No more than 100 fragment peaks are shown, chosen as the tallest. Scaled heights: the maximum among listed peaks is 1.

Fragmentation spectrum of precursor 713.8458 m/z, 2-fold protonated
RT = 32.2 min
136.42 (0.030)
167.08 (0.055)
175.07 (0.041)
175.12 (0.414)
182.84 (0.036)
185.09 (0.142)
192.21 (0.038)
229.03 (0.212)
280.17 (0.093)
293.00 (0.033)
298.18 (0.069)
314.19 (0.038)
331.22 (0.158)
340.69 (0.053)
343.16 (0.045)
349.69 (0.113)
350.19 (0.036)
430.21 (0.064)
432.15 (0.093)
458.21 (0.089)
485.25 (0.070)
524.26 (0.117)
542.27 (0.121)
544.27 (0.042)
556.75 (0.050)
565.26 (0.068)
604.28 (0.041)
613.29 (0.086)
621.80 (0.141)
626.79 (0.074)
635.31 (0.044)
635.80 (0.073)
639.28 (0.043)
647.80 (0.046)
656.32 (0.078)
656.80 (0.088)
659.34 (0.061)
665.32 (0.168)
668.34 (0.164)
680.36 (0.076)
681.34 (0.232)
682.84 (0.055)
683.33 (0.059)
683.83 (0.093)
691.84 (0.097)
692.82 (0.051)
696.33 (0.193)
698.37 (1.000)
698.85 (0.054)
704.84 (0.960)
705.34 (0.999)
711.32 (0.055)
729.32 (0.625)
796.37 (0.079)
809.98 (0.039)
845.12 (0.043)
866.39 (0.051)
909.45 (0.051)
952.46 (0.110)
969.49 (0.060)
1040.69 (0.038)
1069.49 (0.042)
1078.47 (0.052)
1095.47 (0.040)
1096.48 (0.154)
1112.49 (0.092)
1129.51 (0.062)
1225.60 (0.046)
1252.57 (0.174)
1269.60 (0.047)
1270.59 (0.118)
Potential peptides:
1. PSLC[+57.0215]GVDHTERR	99%
Modified residues: carbamidomethylation on C4; Elemental formula: C57H95N21O20S; Monoisotopic mass: 1425.6783 Da; Error: -0.9 ppm; Cleavages seen: 7 of 11; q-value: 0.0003; Protein match: Protein kinase C gamma type (PRKCG, P05129); Protein's organism: Homo sapiens; Observed mass: 1425.677 Da
Peak assignments: 167.08 b2-H2O; 175.12 y1; 185.09 b2; 280.17 b3-H2O; 298.18 b3; 314.19 y2-NH3; 331.22 y2; 432.15 internal-C[+57.0215]GVD; 458.21 b4; 485.25 y8 2+; 524.26 internal-HTER; 556.75 y9-NH3 2+; 565.26 y9 2+; 613.29 y10-NH3 2+; 621.80 y10 2+; 626.79 b11 2+; 656.32 y11-H2O 2+; 656.80 y11-NH3 2+; 665.32 y11 2+; 680.36 y5-H2O; 681.34 y5-NH3; 698.37 y5; 704.84 p-H2O 2+; 705.34 p-NH3 2+; 711.32 b7-H2O; 729.32 b7; 796.37 y6-NH3; 952.46 y8-NH3; 969.49 y8; 1096.48 b10; 1112.49 y9-NH3; 1129.51 y9; 1252.57 b11

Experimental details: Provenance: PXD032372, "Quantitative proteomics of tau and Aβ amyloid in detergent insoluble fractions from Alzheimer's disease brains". The biological source of the sample is Homo sapiens. 1% sarkosyl extraction of frontal cortex, 100,000g pellet, trypsin or Lys-N digestion, stable isotope labelled standards, label-free LC-MS/MS on Orbitrap. Conditions of this sample: material: frontal cortex; clinical group: Alzheimer's disease. Proteins were cut into peptides with trypsin. Measured on Orbitrap Eclipse (HCD).